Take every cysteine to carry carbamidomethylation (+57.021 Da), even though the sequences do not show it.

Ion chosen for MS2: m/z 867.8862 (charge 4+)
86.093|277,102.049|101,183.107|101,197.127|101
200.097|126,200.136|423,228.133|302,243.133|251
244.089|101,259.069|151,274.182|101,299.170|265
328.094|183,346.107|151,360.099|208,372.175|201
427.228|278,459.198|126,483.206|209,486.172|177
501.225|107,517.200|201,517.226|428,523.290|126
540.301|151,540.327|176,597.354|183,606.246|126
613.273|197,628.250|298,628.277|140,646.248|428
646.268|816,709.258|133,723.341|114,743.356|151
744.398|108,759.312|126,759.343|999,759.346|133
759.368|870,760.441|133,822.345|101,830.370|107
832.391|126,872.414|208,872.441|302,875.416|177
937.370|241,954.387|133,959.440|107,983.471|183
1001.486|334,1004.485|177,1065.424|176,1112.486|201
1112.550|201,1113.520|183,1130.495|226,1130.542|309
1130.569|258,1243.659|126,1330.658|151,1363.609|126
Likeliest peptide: NIAQLGYDEDEDQEELEM[Oxidation]SLEEIIEY[Phospho]VR
Probability correct: 90%
Chemical formula: C144H223N34O61PS | Error: +8.8 ppm | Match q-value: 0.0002 | Order taken from the database: N1-I2, L5-D8, D10-L20, Y26-R28
Interpreted peaks: a2+ 200.14, b2+ 228.13, b3+ 299.17, int EEL 372.18, b4+ 427.23, y3+ 517.23, b5-NH3+ 523.29, y4-H2O+ 628.25, y4+ 646.27, y5+ 759.34, y6+ 872.44, b8+ 875.42, y7-H2O+ 983.47, y7+ 1001.49, b9+ 1004.49, y8-H2O+ 1112.49, y8+ 1130.50

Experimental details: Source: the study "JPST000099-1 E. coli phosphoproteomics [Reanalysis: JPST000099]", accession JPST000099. The sample was obtained from Escherichia coli. Sample details: extract: phosphopeptide enrichment. Proteins were subjected to digestion with trypsin. Instrument for these spectra: TripleTOF 5600.